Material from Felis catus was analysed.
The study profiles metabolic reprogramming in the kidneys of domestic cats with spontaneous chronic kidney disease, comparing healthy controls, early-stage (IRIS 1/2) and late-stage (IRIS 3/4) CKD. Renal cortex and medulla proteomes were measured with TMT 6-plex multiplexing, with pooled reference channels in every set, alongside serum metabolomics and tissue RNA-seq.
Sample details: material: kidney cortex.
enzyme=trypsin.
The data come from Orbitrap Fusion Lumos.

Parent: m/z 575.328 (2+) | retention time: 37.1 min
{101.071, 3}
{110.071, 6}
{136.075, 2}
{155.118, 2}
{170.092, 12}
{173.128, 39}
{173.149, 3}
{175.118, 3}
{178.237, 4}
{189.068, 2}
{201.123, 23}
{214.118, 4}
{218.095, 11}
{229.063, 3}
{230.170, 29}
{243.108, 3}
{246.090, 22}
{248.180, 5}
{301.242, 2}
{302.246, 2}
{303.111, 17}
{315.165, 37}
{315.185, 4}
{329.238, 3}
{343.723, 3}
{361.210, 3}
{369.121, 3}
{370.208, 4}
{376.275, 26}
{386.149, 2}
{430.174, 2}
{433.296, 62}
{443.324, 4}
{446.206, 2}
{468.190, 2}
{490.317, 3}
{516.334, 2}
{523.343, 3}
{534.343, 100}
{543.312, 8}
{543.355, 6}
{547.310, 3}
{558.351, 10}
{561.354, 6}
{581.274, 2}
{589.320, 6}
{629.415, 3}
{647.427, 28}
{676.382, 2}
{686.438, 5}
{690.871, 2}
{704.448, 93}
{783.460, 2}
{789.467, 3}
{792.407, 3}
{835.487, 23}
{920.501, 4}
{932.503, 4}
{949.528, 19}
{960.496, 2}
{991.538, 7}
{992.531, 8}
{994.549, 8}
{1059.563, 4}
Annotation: 376.275 = y1 +K(tmt), 433.296 = y2 +G, 534.343 = y3 +T, 647.427 = y4 +L, 704.448 = y5 +G, 835.487 = y6 +M, 949.528 = y7 +N, 201.123 = b2 +TV, 315.165 = b3 +N, 446.206 = b4 +M, 516.334 = y3-H2O, 629.415 = y4-H2O, 686.438 = y5-H2O, 343.723 = y5-H2O++, 932.503 = y7-NH3, 173.128 = a2, 189.068 = internal-MG, 214.118 = internal-VN, 218.095 = internal-NM-CO, 246.090 = internal-NM, 303.111 = internal-NMG, 230.170 = tag ion
Match: TVNMGLTGK(tmt) (prob. 0.99)
Modified residues: a TMT 6/10/11-plex tag on K9
Molecular formula: C46[13C]4H89N12[15N]O15S
Monoisotopic mass: 1148.6426 Da
Bonds covered: 7 of 8
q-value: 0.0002
Stretches of unproven order: T1-V2